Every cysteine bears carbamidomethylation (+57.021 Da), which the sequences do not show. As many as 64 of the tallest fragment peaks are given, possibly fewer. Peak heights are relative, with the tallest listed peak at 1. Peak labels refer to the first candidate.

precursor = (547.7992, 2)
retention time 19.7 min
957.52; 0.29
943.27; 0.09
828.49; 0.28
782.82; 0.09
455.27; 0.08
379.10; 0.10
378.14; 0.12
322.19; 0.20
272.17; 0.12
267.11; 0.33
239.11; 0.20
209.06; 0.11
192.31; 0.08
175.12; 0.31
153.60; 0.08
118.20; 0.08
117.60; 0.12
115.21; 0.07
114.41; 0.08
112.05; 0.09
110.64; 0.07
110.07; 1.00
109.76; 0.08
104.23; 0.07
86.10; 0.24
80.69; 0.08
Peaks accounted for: 110.07 (imm H) | 267.11 (b2) | 175.12 (y1) | 957.52 (y8) | 828.49 (y7) | 86.10 (imm L/I) | 239.11 (a2) | 378.14 (b3-H2O) | 455.27 (y4-H2O)
First choice: HEEILVAQR
Match confidence: highly likely, 90%
Not ruled out: nothing close
Modifications: none | Formula: C47H79N15O15 | Matched intensity: 64% | Cleavages seen: 3 of 8 | Organism: Nitrospira moscoviensis | Observed mass: 1093.584 Da | Order not shown by the fragments: E3-Q8

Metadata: Sample: Nitrospira moscoviensis. The sample: run type: fraction series; strain: M-1; genome: NZ_CP011801.1; material: cells; medium: NOB mineral salts medium with nitrite; setting: membrane bioreactor, steady state; extract: soluble protein fraction, high pH reversed-phase fractionated; fraction: high pH fraction 8. Digestion protease: trypsin. Tandem mass spectra were obtained on Q Exactive.